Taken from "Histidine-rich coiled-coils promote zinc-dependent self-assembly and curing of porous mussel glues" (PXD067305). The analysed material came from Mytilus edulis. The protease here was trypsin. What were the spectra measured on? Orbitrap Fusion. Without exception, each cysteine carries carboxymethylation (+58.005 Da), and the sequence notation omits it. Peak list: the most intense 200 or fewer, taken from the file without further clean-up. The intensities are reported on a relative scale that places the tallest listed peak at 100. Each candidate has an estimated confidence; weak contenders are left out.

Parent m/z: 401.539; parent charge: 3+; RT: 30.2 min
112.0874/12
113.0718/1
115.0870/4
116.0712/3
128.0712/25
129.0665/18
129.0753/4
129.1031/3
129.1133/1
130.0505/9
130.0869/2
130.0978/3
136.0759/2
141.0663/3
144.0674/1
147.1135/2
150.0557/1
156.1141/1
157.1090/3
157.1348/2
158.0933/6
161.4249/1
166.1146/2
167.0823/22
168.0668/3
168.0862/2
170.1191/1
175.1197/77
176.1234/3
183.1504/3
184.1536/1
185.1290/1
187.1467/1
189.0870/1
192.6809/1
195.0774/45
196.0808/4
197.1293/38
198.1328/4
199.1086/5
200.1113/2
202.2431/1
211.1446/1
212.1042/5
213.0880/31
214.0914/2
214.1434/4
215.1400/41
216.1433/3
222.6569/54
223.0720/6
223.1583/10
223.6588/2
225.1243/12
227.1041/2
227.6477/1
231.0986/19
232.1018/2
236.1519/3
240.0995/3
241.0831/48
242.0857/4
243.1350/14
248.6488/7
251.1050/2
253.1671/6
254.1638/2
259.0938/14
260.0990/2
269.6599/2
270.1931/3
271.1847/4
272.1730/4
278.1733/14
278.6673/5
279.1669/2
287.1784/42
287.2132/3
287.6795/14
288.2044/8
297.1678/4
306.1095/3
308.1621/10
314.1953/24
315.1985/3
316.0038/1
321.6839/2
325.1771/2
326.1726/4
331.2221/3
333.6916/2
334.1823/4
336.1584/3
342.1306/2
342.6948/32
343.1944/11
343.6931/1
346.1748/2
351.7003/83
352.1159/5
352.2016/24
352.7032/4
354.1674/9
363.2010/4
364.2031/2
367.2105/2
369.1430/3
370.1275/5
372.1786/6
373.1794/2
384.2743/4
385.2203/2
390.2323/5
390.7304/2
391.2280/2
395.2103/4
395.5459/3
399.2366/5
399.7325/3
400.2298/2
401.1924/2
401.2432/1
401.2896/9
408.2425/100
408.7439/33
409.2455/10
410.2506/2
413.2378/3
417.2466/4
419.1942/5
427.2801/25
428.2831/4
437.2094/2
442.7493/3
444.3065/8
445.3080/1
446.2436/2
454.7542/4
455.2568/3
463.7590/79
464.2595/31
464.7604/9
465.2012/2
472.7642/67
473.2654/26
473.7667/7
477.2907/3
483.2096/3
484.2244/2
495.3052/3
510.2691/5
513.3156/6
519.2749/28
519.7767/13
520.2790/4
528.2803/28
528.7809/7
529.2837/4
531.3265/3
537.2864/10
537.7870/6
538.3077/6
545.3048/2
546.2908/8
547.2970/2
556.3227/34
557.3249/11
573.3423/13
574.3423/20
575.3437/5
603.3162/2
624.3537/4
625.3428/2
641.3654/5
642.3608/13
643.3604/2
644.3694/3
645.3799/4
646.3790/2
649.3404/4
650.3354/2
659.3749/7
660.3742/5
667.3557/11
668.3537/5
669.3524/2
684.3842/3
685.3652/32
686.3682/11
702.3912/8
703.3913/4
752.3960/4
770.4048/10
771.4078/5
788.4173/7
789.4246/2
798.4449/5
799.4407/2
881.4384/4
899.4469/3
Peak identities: 175.1197 = y1 +R | 288.2044 = y2 +L | 444.3065 = y3 +R | 222.6569 = y3 2+ | 287.1784 = y4 2+ +E | 702.3912 = y5 +E | 351.7003 = y5 2+ | 408.2425 = y6 2+ +L | 472.7642 = y7 2+ +E | 537.2864 = y8 2+ +E | 259.0938 = b2 +EE | 157.1090 = y1-H2O | 158.0933 = y1-NH3 | 270.1931 = y2-H2O | 427.2801 = y3-NH3 | 214.1434 = y3-NH3 2+ | 556.3227 = y4-NH3 | 278.1733 = y4-H2O 2+ | 278.6673 = y4-NH3 2+ | 684.3842 = y5-H2O | 685.3652 = y5-NH3 | 342.6948 = y5-H2O 2+ | 798.4449 = y6-NH3 | 399.2366 = y6-H2O 2+ | 399.7325 = y6-NH3 2+ | 463.7590 = y7-H2O 2+ | 528.2803 = y8-H2O 2+ | 241.0831 = b2-H2O | 370.1275 = b3-H2O | 483.2096 = b4-H2O | 231.0986 = a2 | 215.1400 = internal EL-CO | 225.1243 = internal EL-H2O | 243.1350 = internal EL | 354.1674 = internal EEL-H2O | 372.1786 = internal EEL | 112.0874 = Imm-R-NH3 | 129.1133 = Imm-R | 176.1234 = y1 iso1 | 216.1433 = internal EL-CO iso1 | 223.1583 = y3 2+ iso1 | 223.6588 = y3 2+ iso2 | 232.1018 = a2 iso1 | 242.0857 = b2-H2O iso1 | 260.0990 = b2 iso1 | 279.1669 = y4-NH3 2+ iso1 | 287.6795 = y4 2+ iso1 | 343.1944 = y5-H2O 2+ iso1 | 343.6931 = y5-H2O 2+ iso2 | 352.2016 = y5 2+ iso1 | 352.7032 = y5 2+ iso2 | 373.1794 = internal EEL iso1 | 408.7439 = y6 2+ iso1 | 409.2455 = y6 2+ iso2 | 428.2831 = y3-NH3 iso1 | 445.3080 = y3 iso1 | 464.2595 = y7-H2O 2+ iso1 | 464.7604 = y7-H2O 2+ iso2 | 473.2654 = y7 2+ iso1 | 473.7667 = y7 2+ iso2 | 528.7809 = y8-H2O 2+ iso1 | 529.2837 = y8-H2O 2+ iso2 | 537.7870 = y8 2+ iso1 | 557.3249 = y4-NH3 iso1 | 686.3682 = y5-NH3 iso1 | 703.3913 = y5 iso1
Top candidate: EEELEERLR (0.75)
Observed mass: 1201.595 Da